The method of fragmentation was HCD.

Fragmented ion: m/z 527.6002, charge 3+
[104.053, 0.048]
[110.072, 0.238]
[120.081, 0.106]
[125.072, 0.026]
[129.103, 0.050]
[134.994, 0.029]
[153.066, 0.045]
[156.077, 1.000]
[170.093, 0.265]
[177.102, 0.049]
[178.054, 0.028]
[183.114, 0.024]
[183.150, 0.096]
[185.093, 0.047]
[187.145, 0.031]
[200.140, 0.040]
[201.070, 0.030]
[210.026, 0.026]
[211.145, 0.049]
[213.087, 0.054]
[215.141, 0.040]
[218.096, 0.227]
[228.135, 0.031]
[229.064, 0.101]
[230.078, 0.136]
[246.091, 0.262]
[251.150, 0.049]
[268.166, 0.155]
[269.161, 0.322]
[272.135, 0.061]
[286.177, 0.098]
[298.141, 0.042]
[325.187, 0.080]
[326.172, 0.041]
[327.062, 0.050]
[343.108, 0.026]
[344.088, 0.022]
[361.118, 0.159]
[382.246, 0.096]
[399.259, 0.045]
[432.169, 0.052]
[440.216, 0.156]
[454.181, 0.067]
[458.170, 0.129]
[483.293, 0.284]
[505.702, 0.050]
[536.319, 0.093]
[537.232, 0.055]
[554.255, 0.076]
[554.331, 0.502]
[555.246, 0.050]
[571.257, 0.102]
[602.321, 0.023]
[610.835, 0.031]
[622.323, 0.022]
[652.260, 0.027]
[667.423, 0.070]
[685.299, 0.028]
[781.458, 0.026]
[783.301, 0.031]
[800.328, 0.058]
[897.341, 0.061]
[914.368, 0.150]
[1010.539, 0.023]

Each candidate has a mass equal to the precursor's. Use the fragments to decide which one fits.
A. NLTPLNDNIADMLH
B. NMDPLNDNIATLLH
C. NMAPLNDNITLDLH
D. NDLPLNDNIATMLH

B, NMDPLNDNIATLLH. Matching the b and y ions to the spectrum gives 3 for A, 16 for B, 3 for C and 4 for D.

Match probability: 99%
Ions assigned:
156.077  y1
269.161  y2
382.246  y3
483.293  y4
554.331  y5
667.423  y6
781.458  y7
1010.539  y9
610.835  y11++
246.091  b2
361.118  b3
458.170  b4
571.257  b5
685.299  b6
800.328  b7
914.368  b8
251.150  y2-H2O
536.319  y5-H2O
602.321  y11-NH3++
229.064  b2-NH3
343.108  b3-H2O
344.088  b3-NH3
783.301  b7-NH3
897.341  b8-NH3
218.096  a2
183.150  int PL-CO
185.093  int DP-CO
187.145  int TL-CO
200.140  int LN-CO
211.145  int PL
213.087  int DP
215.141  int TL
228.135  int LN
230.078  int ND
268.166  int IAT-H2O
286.177  int IAT
325.187  int PLN
326.172  int DPL
399.259  int IATL
440.216  int DPLN
554.255  int PLNDN
104.053  immonium M
110.072  immonium H